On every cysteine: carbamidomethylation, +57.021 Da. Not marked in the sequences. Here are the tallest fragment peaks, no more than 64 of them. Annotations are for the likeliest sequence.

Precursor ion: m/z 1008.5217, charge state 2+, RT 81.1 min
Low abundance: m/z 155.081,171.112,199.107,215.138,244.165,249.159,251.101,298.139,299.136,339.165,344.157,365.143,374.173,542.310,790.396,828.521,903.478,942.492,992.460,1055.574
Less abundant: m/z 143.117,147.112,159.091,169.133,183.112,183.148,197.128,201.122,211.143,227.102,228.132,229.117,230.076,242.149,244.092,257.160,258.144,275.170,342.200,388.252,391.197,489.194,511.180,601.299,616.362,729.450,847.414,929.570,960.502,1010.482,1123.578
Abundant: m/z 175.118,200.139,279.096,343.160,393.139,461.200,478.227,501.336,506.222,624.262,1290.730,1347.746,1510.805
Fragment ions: 147.112 -> y1; 275.170 -> y2; 388.252 -> y3; 501.336 -> y4; 616.362 -> y5; 729.450 -> y6; 828.521 -> y7; 929.570 -> y8; 1290.730 -> y11; 1347.746 -> y12; 1510.805 -> y13; 279.096 -> b2; 393.139 -> b3; 506.222 -> b4; 257.160 -> y2-H2O; 258.144 -> y2-NH3; 489.194 -> b4-NH3; 251.101 -> a2; 365.143 -> a3; 478.227 -> a4; 155.081 -> int. GP; 171.112 -> int. PT-CO; 183.112 -> int. TV-H2O; 199.107 -> int. PT; 200.139 -> int. NL-CO; 201.122 -> int. TV; 228.132 -> int. NL; 229.117 -> int. LD; 230.076 -> int. DN; 242.149 -> int. LQ; 342.200 -> int. LDL; 343.160 -> int. DNL; 391.197 -> int. NLY
Match: YDNLYGPTYTVLDLLQK - confident
Modifications: none
Formula: C94H142N20O29
Calculated mass: 2015.0252 Da
Bond coverage: 13 of 16
Species: Phaeodactylum tricornutum
Observed mass: 2015.029 Da

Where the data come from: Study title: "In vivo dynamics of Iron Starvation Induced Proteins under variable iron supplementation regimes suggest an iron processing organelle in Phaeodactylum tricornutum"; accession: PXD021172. Taxon: Phaeodactylum tricornutum. Experimental condition: material: cells. The proteins underwent trypsin digestion. Spectra from Q Exactive Plus.